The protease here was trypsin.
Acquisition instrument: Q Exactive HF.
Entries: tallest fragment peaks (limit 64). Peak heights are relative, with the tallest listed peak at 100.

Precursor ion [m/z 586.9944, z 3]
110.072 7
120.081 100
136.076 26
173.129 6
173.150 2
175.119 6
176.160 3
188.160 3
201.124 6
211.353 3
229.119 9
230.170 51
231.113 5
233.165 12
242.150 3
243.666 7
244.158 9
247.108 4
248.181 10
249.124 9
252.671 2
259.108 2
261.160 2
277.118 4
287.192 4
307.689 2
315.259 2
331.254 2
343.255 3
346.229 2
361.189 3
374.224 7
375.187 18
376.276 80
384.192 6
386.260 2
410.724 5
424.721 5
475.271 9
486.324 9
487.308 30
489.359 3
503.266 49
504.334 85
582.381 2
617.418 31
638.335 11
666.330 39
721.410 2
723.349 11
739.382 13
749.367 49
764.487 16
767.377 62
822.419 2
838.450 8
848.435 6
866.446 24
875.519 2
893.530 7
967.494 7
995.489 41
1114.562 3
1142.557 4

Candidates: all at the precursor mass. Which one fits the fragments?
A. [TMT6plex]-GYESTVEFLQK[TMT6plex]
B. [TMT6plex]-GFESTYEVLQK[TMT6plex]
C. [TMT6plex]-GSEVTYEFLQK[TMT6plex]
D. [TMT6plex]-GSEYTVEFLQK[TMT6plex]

Selected: D, [TMT6plex]-GSEYTVEFLQK[TMT6plex]. Count the b and y ions that match: 12 for A, 6 for B, 12 for C and 14 for D.

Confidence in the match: 99%
Peak identities:
| m/z | ion |
|---|---|
| 376.276 | y1 |
| 504.334 | y2 |
| 252.671 | y2++ |
| 617.418 | y3 |
| 764.487 | y4 |
| 893.530 | y5 |
| 287.192 | b1 |
| 374.224 | b2 |
| 503.266 | b3 |
| 666.330 | b4 |
| 767.377 | b5 |
| 866.446 | b6 |
| 995.489 | b7 |
| 1142.557 | b8 |
| 486.324 | y2-H2O |
| 487.308 | y2-NH3 |
| 244.158 | y2-NH3++ |
| 875.519 | y5-H2O |
| 749.367 | b5-H2O |
| 848.435 | b6-H2O |
| 346.229 | a2 |
| 475.271 | a3 |
| 638.335 | a4 |
| 739.382 | a5 |
| 838.450 | a6 |
| 967.494 | a7 |
| 1114.562 | a8 |
| 173.129 | internal TV-CO |
| 201.124 | internal TV |
| 229.119 | internal VE |
| 233.165 | internal FL-CO |
| 242.150 | internal LQ |
| 249.124 | internal EF-CO |
| 259.108 | internal EF-H2O |
| 261.160 | internal FL |
| 277.118 | internal EF |
| 120.081 | immonium F |
| 136.076 | immonium Y |
| 230.170 | tag ion |